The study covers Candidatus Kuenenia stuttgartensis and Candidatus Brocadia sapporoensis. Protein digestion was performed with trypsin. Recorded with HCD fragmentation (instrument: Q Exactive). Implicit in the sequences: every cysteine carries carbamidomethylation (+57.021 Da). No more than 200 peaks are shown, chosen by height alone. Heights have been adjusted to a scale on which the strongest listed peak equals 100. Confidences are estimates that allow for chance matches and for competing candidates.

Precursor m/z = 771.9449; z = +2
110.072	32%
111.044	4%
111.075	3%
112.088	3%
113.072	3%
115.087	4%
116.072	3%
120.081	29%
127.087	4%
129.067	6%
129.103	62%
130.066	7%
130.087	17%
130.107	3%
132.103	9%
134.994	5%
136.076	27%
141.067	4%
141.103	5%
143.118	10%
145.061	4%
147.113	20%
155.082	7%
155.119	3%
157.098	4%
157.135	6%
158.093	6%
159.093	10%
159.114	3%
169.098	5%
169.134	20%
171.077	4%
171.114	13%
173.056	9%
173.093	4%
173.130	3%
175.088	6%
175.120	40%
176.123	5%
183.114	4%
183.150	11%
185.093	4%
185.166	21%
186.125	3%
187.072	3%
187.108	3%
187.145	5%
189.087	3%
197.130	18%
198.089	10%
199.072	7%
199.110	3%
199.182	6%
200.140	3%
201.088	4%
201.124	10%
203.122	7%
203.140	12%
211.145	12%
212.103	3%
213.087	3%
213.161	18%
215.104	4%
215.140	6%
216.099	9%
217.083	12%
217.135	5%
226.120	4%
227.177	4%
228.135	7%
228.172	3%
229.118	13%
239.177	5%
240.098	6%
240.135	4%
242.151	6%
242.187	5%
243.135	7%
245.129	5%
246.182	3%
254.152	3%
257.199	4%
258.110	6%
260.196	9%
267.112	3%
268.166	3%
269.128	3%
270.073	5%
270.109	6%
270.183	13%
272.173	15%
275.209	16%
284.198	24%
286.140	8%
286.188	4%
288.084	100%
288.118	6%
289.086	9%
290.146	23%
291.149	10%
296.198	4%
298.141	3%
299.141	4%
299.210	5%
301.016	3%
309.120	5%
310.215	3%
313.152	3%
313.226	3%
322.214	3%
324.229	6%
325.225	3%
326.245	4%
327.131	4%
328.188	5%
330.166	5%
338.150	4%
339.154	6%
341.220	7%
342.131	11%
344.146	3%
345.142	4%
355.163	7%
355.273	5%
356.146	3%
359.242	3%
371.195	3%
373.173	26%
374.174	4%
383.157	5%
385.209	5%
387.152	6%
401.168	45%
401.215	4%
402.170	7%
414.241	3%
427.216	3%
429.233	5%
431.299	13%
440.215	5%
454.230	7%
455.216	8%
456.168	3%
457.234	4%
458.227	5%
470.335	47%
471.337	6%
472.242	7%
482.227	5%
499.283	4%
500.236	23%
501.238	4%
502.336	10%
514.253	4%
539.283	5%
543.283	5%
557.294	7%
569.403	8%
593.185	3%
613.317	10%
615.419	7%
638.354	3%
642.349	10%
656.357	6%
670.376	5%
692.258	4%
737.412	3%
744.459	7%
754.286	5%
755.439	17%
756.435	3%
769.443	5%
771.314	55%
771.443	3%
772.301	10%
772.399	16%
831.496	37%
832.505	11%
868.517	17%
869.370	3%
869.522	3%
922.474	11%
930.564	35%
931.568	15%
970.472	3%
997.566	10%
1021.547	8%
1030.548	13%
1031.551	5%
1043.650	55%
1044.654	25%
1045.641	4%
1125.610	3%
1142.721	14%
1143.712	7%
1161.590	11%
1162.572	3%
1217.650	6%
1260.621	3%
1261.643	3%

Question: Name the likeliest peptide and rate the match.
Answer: DGDLVLVSELAGVKK (99%)

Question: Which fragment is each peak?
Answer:
mz,ion
129.10,y1-H2O
130.09,y1-NH3
130.11,y1-H2O iso1
145.06,a2
147.11,y1
173.06,b2
228.14,internal AGV
242.15,internal LAG
257.20,y2-H2O
270.07,b3-H2O
275.21,y2
286.14,internal GDL
288.08,b3
289.09,b3 iso1
326.25,internal LVL
328.19,internal DLV
330.17,internal SEL
341.22,internal LAGV
371.20,internal ELAG
373.17,a4
374.17,a4 iso1
383.16,b4-H2O
385.21,internal GDLV
401.17,b4
402.17,b4 iso1
429.23,internal LVSE
431.30,y4
472.24,a5
482.23,b5-H2O
500.24,b5
501.24,b5 iso1
502.34,y5
613.32,b6
615.42,y6
744.46,y7
831.50,y8
832.51,y8 iso1
930.56,y9
931.57,y9 iso1
1043.65,y10
1044.65,y10 iso1
1142.72,y11

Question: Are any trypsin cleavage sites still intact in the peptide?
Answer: The peptide has 1, after K14.

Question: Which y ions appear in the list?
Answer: y1, y2, y4, y5, y6, y7, y8, y9, y10 and y11.